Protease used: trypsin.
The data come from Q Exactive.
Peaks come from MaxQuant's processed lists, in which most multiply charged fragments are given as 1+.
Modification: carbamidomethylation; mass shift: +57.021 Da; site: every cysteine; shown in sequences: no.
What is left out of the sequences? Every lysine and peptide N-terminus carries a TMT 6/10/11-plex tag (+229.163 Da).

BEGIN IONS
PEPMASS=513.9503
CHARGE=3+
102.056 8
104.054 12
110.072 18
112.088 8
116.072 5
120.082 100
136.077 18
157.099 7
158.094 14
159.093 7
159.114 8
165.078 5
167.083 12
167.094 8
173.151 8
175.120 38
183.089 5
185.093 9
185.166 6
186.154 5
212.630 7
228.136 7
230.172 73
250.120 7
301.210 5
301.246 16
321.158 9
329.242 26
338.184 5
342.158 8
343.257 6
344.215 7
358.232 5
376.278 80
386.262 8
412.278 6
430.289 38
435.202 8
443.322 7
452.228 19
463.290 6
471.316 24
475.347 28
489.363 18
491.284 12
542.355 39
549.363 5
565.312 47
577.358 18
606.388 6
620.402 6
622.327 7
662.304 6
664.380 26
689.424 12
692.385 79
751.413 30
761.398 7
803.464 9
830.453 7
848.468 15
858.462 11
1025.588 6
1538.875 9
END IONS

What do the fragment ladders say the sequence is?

Since the precursor at m/z 513.9503 has charge 3+, its neutral mass is 1538.829 Da.

y-ion series, C-terminus onward, starting at 19.018 (water plus a proton):
y1 175.120: +156.102 = R
y2 338.184: +163.064 = Y
y3 452.228: +114.044 = N
y4 565.312: +113.084 = L/I
y5 664.380: +99.068 = V
y6 751.413: +87.033 = S
y7 848.468: +97.055 = P
Spacing between the final y ion and MH+: 691.37 = unidentified residues

b ions: N-terminus first, starting mass one proton (1.007):
b1 329.242: +328.235 = V with the terminal +229.16
b2 430.289: +101.047 = T
b3 577.358: +147.069 = F
b4 692.385: +115.027 = D

The peptide assignment is VTFDPSVINYR, for which the calculated mass is 1538.830 Da. The ladders do not distinguish L from I.

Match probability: 99%
Peaks accounted for: 112.09 = R-NH3 immonium; 120.08 = F immonium; 136.08 = Y immonium; 157.10 = int. PS-CO; 158.09 = y1-NH3; 167.08 = int. PS-H2O; 175.12 = y1; 185.09 = int. PS; 228.14 = int. IN; 230.17 = whole tag; 301.25 = a1; 321.16 = y2-NH3; 329.24 = b1; 338.18 = y2; 412.28 = b2-H2O; 430.29 = b2; 435.20 = y3-NH3; 452.23 = y3; 549.36 = a3; 565.31 = y4; 577.36 = b3; 664.38 = y5; 692.39 = b4; 751.41 = y6; 830.45 = y7-H2O; 848.47 = y7; 858.46 = b6-H2O